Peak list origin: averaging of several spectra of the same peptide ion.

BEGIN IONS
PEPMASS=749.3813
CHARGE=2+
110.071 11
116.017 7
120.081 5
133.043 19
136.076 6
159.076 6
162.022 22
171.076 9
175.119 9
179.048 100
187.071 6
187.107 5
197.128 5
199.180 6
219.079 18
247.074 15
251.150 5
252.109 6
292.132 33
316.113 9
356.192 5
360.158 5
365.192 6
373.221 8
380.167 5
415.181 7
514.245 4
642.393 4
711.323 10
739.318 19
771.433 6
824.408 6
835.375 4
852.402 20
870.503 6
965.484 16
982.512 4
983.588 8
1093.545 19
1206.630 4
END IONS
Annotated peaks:
* 110.071 = immonium H
* 133.043 = immonium C(cam)
* 179.048 = y1
* 219.079 = a2
* 247.074 = b2
* 251.150 = internal HL
* 252.109 = internal NH
* 292.132 = y2
* 356.192 = internal IQN
* 360.158 = b3
* 365.192 = internal NHL
* 380.167 = internal QNH
* 711.323 = a6
* 739.318 = b6
* 824.408 = a7
* 835.375 = b7-NH3
* 852.402 = b7
* 965.484 = b8
* 1093.545 = b9
* 1206.630 = b10
Peptide candidates:
#1 DMIQNHLLQILC(cam), confident
PTMs: carbamidomethylation on C12
Molecular formula: C64H108N18O19S2
Explained intensity: 70%
Cleavages seen: 8 of 11
Order not fixed by the main ion series: D1-M2, Q4-H6

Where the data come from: Derived from Escherichia coli. Fragmentation by HCD.